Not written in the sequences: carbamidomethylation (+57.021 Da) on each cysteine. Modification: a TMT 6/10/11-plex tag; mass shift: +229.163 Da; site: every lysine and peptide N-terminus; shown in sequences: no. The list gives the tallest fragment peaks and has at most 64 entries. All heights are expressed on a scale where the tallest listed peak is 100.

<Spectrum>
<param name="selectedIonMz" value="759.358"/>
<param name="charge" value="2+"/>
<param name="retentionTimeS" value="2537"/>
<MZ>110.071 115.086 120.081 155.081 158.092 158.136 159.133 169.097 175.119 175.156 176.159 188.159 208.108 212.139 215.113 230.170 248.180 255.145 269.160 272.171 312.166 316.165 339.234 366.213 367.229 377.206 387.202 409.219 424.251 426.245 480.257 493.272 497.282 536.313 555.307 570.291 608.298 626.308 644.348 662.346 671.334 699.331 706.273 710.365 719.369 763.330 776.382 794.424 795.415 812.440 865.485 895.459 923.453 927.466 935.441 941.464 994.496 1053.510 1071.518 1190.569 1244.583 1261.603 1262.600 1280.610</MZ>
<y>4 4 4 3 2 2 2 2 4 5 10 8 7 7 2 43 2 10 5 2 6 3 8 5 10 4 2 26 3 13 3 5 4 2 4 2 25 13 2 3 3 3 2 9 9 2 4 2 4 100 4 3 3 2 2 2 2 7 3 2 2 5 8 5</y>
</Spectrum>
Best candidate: HGS(ph)DPAFAPGPR
Conf.: 0.99
Mods: phosphorylation on S3
Molecular formula: C61[13C]4H98N18[15N]O21P
Monoisotopic mass: 1516.7027 Da
Cleavages seen: 9 of 11
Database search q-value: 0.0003
Source protein: Protein FAM83H (FAM83H, Q6ZRV2)
Protein positions: 521-532
Protein's organism: Homo sapiens
Neutral mass: 1516.701 Da
Residues the ladder does not order: P5-A6, P9-G10
Fragment ions: 110.071: H immonium, 120.081: F immonium, 155.081: internal PG, 158.092: y1-NH3+, 169.097: internal PA, 175.119: y1+, 230.170: cleaved tag, 255.145: y2-NH3+, 272.171: y2+, 312.166: y3-NH3+, 316.165: internal PAF, 339.234: a1+, 367.229: b1+, 387.202: internal PAFA, 409.219: y4-NH3+, 424.251: b2+, 426.245: y4+, 480.257: y5-NH3+, 493.272: b3-H3PO4+, 497.282: y5+, 608.298: b4-H3PO4+, 644.348: y6+, 706.273: b4+, 710.365: precursor-H3PO4++, 776.382: b6-H3PO4+, 795.415: y8-NH3+, 812.440: y8+, 923.453: b7-H3PO4+, 927.466: y9+, 994.496: b8-H3PO4+, 1053.510: y11-H3PO4+

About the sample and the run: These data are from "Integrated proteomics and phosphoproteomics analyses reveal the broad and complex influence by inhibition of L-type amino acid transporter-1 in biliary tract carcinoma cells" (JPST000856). In terms of species, the sample is from Homo sapiens. Conditions of this sample: strain: KKU-213; material: biliary tract cancer cells; extract: IMAC phosphopeptide enrichment. Digestion protease: trypsin. Recorded on Q Exactive.